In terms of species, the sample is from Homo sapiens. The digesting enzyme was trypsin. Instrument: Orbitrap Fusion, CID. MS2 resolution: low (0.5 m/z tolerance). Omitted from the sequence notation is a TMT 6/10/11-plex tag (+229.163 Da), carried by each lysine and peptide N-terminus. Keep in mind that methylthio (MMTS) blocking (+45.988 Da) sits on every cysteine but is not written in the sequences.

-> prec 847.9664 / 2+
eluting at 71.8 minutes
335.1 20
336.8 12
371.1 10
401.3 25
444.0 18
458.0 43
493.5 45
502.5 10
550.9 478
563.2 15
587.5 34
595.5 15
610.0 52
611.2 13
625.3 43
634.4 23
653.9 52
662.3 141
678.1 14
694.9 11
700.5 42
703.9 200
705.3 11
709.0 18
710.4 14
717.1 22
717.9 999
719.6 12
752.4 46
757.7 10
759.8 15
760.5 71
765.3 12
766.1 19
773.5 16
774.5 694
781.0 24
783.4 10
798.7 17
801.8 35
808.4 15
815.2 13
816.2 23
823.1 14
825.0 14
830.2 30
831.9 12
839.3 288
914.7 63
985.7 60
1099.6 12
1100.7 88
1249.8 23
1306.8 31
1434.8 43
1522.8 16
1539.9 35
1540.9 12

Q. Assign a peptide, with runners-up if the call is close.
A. KITIADCGQLE
Reliability: 99%

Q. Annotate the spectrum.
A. [(717.9, "b9^2+"), (774.5, "b10^2+"), (550.9, "b6^2+"), (839.3, "precursor-H2O^2+"), (1100.7, "b6"), (914.7, "b4"), (985.7, "b5"), (653.9, "b8^2+"), (493.5, "b5^2+"), (625.3, "b7^2+"), (1434.8, "b9"), (700.5, "b2"), (587.5, "b1"), (1306.8, "b8"), (1249.8, "b7")]

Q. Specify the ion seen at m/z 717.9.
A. Ion: b9^2+. m/z: 717.9. Corresponds to the first 9 residues (KITIADCGQ), charge 2+.

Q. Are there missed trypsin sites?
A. n = 1; after K1.

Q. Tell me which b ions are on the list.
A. b1, b2, b4, b5, b6, b7, b8, b9 and b10.